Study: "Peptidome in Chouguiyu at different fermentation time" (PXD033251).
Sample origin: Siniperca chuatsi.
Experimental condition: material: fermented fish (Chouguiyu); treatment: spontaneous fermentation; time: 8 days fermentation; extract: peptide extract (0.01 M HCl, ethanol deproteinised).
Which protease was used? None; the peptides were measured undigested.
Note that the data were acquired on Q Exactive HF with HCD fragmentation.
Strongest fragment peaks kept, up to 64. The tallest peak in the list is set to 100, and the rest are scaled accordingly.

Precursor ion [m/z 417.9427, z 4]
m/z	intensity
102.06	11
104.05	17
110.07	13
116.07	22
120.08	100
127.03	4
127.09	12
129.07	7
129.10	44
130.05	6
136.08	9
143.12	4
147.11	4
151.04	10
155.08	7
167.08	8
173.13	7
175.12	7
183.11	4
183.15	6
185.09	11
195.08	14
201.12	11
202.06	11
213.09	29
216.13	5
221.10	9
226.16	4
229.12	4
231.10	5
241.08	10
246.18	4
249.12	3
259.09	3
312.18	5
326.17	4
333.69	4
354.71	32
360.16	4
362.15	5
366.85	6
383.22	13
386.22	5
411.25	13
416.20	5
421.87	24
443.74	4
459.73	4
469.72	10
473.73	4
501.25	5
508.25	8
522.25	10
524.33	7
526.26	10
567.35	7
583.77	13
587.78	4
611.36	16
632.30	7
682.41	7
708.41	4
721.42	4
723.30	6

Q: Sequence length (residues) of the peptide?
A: A total of 14 residues.

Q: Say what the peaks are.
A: 120.08 = imm(F); 421.87 = y_11^3; 104.05 = imm(M); 110.07 = imm(H); 583.77 = y_10^2; 102.06 = a_1; 469.72 = y_8^2; 241.08 = b_2-H2O; 526.26 = y_9^2; 221.10 = y_2; 632.30 = y_11^2; 723.30 = y_6; 362.15 = y_6^2; 231.10 = a_2; 473.73 = b_8^2; 326.17 = internal-PDL; 360.16 = internal-FPD; 259.09 = b_2

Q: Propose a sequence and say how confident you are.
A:
* EEFPDLSKHNNHMA, probability 99%

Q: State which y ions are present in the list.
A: y2, y6, y8, y9, y10 and y11.